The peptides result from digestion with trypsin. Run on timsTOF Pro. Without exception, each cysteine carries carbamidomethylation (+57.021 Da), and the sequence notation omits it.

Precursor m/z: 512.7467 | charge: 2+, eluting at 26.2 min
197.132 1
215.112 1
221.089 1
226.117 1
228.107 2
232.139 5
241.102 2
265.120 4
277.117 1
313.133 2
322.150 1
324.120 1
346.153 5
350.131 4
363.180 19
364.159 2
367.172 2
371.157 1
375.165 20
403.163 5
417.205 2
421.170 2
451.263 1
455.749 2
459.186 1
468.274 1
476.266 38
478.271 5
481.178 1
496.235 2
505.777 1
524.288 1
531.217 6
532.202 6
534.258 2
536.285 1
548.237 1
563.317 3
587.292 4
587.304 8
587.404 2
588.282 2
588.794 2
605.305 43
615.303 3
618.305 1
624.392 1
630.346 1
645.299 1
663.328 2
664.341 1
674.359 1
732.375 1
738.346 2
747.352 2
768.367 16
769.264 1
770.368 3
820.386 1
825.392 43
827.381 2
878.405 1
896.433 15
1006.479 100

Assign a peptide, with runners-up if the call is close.
QAGYELMGR
Match probability: 99%
Competing matches: none close

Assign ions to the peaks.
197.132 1 ?
215.112 1 y2-NH3
221.089 1 internal GY
226.117 1 ?
228.107 2 ?
232.139 5 y2
241.102 2 ?
265.120 4 ?
277.117 1 ?
313.133 2 ?
322.150 1 ?
324.120 1 ?
346.153 5 y3-NH3
350.131 4 internal GYE
363.180 19 y3
364.159 2 ?
367.172 2 ?
371.157 1 ?
375.165 20 ?
403.163 5 b4-NH3
417.205 2 ?
421.170 2 internal AGYE
451.263 1 ?
455.749 2 ?
459.186 1 ?
468.274 1 ?
476.266 38 y4
478.271 5 ?
481.178 1 ?
496.235 2 ?
505.777 1 ?
524.288 1 ?
531.217 6 b5-H2O
532.202 6 b5-NH3
534.258 2 ?
536.285 1 ?
548.237 1 ?
563.317 3 ?
587.292 4 y5-H2O
587.304 8 ?
587.404 2 ?
588.282 2 y5-NH3
588.794 2 ?
605.305 43 y5
615.303 3 ?
618.305 1 ?
624.392 1 ?
630.346 1 ?
645.299 1 ?
663.328 2 ?
664.341 1 ?
674.359 1 ?
732.375 1 ?
738.346 2 ?
747.352 2 ?
768.367 16 y6
769.264 1 ?
770.368 3 ?
820.386 1 ?
825.392 43 y7
827.381 2 ?
878.405 1 ?
896.433 15 y8
1006.479 100 ?

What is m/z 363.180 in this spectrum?
m/z 363.180 is due to y3, that is, the last 3 residues (MGR), charge 1+.

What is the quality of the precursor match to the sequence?
The mass error is -1.9 ppm, as the calculated m/z is 512.7477.